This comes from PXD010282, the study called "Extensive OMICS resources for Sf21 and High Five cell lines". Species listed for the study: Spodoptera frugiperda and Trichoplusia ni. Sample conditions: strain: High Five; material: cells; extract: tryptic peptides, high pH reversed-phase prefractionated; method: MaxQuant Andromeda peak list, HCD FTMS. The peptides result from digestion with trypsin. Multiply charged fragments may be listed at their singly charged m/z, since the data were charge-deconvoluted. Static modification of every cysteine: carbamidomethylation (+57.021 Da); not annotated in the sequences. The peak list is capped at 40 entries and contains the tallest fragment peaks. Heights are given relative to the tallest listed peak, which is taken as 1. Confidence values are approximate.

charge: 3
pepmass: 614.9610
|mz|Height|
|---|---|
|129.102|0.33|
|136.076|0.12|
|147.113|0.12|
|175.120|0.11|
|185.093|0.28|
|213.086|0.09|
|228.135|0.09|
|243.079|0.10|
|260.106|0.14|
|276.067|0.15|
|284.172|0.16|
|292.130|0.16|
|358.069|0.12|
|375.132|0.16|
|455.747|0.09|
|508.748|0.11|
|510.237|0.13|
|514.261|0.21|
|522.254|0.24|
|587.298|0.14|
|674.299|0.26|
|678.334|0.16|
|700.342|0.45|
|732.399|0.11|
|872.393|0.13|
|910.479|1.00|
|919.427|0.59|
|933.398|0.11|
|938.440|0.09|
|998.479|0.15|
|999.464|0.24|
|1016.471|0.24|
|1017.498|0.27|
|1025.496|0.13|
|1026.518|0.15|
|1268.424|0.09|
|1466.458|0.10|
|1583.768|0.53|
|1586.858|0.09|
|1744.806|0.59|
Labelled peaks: 147.113 -> y1 +K | 284.172 -> y2 +H | 514.261 -> y4 +TE | 700.342 -> y5 +W | 910.479 -> y7 +PL | 455.747 -> y7^2+ | 1025.496 -> y8 +D | 678.334 -> y11^2+ +DSK | 1583.768 -> y13 +DL | 260.106 -> b2 +VC | 375.132 -> b3 +D | 933.398 -> b8 | 129.102 -> y1-H2O
Proposed peptide: VCDLDSKDPLWTEHK (confidence 99%)
Mods: only the fixed ones
Calculated mass: 1841.8618 Da
Precursor error: -0.3 ppm
Matched intensity: 42%
Bond coverage: 9 of 14
From protein: Protein sly1 homolog (LOC113497207, A0A7E5VWE7)
Organism: Trichoplusia ni
Measured neutral mass: 1841.861 Da
Stretches of unproven order: V1-C2, D5-K7, P9-L10, T12-E13